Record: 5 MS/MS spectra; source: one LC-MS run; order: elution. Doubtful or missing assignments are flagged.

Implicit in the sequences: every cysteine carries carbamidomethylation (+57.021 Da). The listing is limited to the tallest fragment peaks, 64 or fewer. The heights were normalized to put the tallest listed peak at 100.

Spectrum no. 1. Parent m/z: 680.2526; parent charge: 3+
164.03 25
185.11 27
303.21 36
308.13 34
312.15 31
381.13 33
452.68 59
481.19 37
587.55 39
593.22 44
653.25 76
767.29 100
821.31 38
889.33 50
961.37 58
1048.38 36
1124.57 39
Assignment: TCHCNGNFSGHNCGTCR [very likely]
Fragment ions: y(5) (653.25), y(6) (767.29), y(7)²⁺ (452.68), y(8) (961.37), y(8)²⁺ (481.19), y(15)²⁺ (889.33), y(15)³⁺ (593.22), b(3)-H2O (381.13)

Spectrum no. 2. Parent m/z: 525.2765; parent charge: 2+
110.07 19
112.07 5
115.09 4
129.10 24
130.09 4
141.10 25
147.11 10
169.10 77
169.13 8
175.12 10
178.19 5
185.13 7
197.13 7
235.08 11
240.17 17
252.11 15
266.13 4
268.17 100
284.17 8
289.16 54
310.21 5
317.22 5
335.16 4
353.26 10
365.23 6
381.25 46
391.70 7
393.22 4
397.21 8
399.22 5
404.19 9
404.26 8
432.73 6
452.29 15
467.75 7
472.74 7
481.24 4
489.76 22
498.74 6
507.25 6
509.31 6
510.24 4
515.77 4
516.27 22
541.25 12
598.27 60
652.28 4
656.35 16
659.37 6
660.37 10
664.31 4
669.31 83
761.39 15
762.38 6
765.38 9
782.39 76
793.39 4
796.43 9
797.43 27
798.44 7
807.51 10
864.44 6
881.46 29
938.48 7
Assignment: VGILS[Dehydrated]GHDNR [likely]
Fragment ions: y(1) (175.12), y(2) (289.16), y(3) (404.19), y(4) (541.25), y(5) (598.27), b(5) (452.29), b(6) (509.31), b(8) (761.39), a(2) (129.10), parent-H2O²⁺ (516.27), immonium H (110.07)

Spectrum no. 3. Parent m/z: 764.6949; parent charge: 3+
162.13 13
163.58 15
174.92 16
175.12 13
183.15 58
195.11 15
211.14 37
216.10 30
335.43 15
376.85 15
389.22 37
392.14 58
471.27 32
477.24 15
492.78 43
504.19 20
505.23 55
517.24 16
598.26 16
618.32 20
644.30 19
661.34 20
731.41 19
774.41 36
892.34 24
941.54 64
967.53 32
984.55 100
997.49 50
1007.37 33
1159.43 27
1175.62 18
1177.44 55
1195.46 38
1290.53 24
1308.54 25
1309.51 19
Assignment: SQSSHSYDDSTLPLIDR[Deamidated]NQK [toss-up]
Fragment ions: y(3) (389.22), y(3)²⁺ (195.11), y(6) (774.41), y(8) (984.55), y(8)²⁺ (492.78), b(2) (216.10), b(8) (892.34), b(9) (1007.37), b(9)²⁺ (504.19), b(11) (1195.46), b(12) (1308.54), y(5)-NH3 (644.30), y(8)-NH3 (967.53), b(11)-H2O (1177.44), b(12)-H2O (1290.53), int. LP-CO (183.15), int. LP (211.14)

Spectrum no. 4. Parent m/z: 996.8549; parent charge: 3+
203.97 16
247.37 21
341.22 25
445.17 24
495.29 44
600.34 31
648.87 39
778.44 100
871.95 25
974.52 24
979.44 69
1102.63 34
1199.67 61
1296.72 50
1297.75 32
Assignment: TAAQRN[Deamidated]LSPTPASPNQGPPPQVPVSPGPPK [toss-up]; else TAAQRNLSPTPASPN[Deamidated]QGPPPQVPVSPGPPK [long shot]; else TAAQ[Deamidated]RNLSPTPASPNQGPPPQVPVSPGPPK [long shot]
Fragment ions, taking the likeliest candidate: y(3) (341.22), y(5) (495.29), y(8) (778.44), y(11) (1102.63), y(12) (1199.67), y(12)²⁺ (600.34), y(13) (1296.72), y(13)²⁺ (648.87), y(20)²⁺ (974.52)

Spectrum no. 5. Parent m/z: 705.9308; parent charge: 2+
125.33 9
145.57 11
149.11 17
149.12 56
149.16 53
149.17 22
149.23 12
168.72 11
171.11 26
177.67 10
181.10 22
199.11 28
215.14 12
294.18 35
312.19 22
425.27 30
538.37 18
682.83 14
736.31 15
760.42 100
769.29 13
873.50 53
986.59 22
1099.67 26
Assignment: PTILLLPGLTGTSK [very likely]
Fragment ions: y(8) (760.42), y(9) (873.50), y(10) (986.59), y(11) (1099.67), b(2) (199.11), b(3) (312.19), b(4) (425.27), b(5) (538.37), b(2)-H2O (181.10), b(3)-H2O (294.18), a(2) (171.11), int. TI (215.14)

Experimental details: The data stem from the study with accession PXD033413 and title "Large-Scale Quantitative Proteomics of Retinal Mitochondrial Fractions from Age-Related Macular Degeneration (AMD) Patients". The sample material stems from Homo sapiens. RPE pellets freeze/thawed, differential centrifugation to organelle-enriched fraction; surfactant cocktail extraction, precipitation, on-pellet tryptic digestion; nano-LC (65 cm C18, 180 min) Orbitrap Fusion Lumos DDA, HCD, 240k MS1 (IonStar label-free). Recorded for this sample: material: retinal pigment epithelium, organelle-enriched fraction; clinical group: early AMD (Minnesota Grading System stage 2). The protein sample was treated with trypsin for digestion. The instrument was Orbitrap Fusion Lumos.